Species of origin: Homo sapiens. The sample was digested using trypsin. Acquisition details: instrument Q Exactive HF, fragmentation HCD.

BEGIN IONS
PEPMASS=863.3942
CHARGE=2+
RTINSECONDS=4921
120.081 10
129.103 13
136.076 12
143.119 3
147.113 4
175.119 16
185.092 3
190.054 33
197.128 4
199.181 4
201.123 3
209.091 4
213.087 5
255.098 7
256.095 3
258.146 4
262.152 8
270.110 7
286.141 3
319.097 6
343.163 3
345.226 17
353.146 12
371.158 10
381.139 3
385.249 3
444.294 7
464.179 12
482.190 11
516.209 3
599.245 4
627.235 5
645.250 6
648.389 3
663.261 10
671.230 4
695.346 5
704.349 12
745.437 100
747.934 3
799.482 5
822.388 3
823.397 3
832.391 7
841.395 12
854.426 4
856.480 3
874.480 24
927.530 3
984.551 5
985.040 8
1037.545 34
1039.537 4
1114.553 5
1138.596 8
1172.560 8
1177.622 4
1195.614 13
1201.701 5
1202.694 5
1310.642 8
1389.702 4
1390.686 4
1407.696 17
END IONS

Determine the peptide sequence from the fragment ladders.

Given a precursor m/z of 863.3942 and a charge of 2+, the neutral mass equals 1724.774 Da.

y fragments, read from the C-terminus, starting with one water and one proton (19.018):
y1 175.119: +156.101 = R
y3 345.226: +170.107 = a gap (could be A + V, or G + L/I, in either order)
y4 444.294: +99.068 = V
y6 648.389: +204.095 = a gap (could be F + G, in either order)
y7 745.437: +97.048 = P
y8 874.480: +129.043 = E
y9 1037.545: +163.065 = Y
y10 1138.596: +101.051 = T
y11 1195.614: +57.018 = G
y12 1310.642: +115.028 = D
y13 1407.696: +97.054 = P
The last y ion falls 318.09 short of MH+, which corresponds to an unresolved gap

b series, reading in from the N-terminus, initial value a proton (1.007):
b1 190.054: +189.047 = M(+15.99) with the terminal +42.01
b2 319.097: +129.043 = E

Result: (+42.01)-M(+15.99)EPDGTYEP<gap 204.095>V<gap 170.107>R, incomplete where a mass is shown.

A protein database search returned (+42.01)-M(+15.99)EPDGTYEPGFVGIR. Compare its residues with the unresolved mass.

GF accounts for the 204.095 gap (calc. 204.090).
GI accounts for the 170.107 gap (calc. 170.106).
Whole peptide: calculated 1724.772 Da, measured 1724.774.

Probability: 99%
Fragment assignments:
  175.119 y1 +R
  345.226 y3 +GI
  444.294 y4 +V
  648.389 y6 +GF
  745.437 y7 +P
  874.480 y8 +E
  1037.545 y9 +Y
  1138.596 y10 +T
  1195.614 y11 +G
  1310.642 y12 +D
  1407.696 y13 +P
  704.349 y13++
  190.054 b1 +(+42.01)-M(+15.99)
  319.097 b2 +E
  695.346 y13-H2O++
  255.098 b2-CH4SO
  671.230 b6-H2O
  185.092 PD-CO internal
  213.087 PD internal
  270.110 PDG internal
  371.158 PDGT internal
  663.261 PDGTYE internal
  120.081 immonium F
  136.076 immonium Y